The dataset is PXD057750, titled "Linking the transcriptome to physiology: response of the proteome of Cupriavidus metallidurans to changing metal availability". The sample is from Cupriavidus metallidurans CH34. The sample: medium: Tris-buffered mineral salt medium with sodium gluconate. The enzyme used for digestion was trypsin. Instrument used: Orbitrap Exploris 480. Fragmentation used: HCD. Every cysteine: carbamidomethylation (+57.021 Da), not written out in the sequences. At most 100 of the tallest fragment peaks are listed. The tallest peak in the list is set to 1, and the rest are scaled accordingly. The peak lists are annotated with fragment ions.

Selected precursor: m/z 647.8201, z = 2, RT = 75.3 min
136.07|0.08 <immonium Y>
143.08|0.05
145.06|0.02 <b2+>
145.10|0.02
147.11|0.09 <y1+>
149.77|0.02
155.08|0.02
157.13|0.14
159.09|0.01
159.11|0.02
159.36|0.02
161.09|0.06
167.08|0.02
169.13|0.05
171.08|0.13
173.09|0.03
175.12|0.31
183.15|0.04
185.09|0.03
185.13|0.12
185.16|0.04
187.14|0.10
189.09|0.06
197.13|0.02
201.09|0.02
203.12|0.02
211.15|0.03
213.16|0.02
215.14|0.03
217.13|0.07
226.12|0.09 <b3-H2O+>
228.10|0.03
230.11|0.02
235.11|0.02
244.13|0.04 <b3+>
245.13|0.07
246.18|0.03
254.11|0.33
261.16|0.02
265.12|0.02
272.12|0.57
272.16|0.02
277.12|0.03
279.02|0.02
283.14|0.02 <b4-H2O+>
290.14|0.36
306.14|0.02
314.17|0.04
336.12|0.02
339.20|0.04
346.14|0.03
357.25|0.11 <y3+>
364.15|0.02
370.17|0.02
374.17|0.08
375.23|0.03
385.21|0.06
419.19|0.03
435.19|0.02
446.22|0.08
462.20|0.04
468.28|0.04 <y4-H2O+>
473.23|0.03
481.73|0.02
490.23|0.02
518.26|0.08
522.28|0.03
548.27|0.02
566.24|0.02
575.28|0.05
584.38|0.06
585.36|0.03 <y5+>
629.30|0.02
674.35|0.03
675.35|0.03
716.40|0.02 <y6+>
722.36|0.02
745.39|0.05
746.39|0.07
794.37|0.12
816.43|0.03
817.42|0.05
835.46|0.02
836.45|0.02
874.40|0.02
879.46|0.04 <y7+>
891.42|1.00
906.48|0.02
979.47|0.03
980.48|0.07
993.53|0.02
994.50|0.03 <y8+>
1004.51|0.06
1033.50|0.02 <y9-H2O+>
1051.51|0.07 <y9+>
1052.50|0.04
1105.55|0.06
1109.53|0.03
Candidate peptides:
#1 GSVGDYMVEPLK: high, 90%
Modified residues: none
Calculated mass: 1293.6275 Da
Precursor error: -1.4 ppm
Bonds covered: 8 of 11
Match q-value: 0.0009
From protein: Periplasmic L-asparaginase II (ansB, Q1LN10)
Protein's organism: Cupriavidus metallidurans
Precursor neutral mass: 1293.626 Da
Order not shown by the fragments: G1-S2, V8-E9, P10-L11